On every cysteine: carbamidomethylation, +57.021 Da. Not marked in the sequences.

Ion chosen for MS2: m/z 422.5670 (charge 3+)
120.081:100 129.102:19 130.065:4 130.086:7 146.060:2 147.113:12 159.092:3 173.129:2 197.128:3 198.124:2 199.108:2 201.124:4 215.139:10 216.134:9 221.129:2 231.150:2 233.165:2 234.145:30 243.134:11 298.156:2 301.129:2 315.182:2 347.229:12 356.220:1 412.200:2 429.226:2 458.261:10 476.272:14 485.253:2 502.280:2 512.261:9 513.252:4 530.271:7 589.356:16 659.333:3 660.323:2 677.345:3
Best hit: KWNTFIELSK (near certain, 99%)
Modified residues: none
Molecular formula: C60H92N14O16
Calculated monoisotopic mass: 1264.6816 Da
Matched intensity: 94%
Cleavages seen: 8 of 9
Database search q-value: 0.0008
Protein: Scleritin (I1VRM5)
Peak annotations:
120.081 100 imm F
129.102 19 y1-H2O
130.065 4 unassigned
130.086 7 y1-NH3
146.060 2 unassigned
147.113 12 y1
159.092 3 imm W
173.129 2 internal LS-CO
197.128 3 unassigned
198.124 2 unassigned
199.108 2 unassigned
201.124 4 internal LS
215.139 10 internal IE-CO
216.134 9 y2-H2O
221.129 2 unassigned
231.150 2 unassigned
233.165 2 unassigned
234.145 30 y2
243.134 11 internal IE
298.156 2 b2-NH3
301.129 2 internal WN
315.182 2 b2
347.229 12 y3
356.220 1 internal IEL
412.200 2 b3-NH3
429.226 2 b3
458.261 10 y4-H2O
476.272 14 y4
485.253 2 unassigned
502.280 2 a4
512.261 9 b4-H2O
513.252 4 b4-NH3
530.271 7 b4
589.356 16 y5
659.333 3 b5-H2O
660.323 2 b5-NH3
677.345 3 b5

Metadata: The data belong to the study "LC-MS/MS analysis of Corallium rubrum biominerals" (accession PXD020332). The sample under study is from Corallium rubrum. Protease for the digest: trypsin. Measured on Q Exactive HF.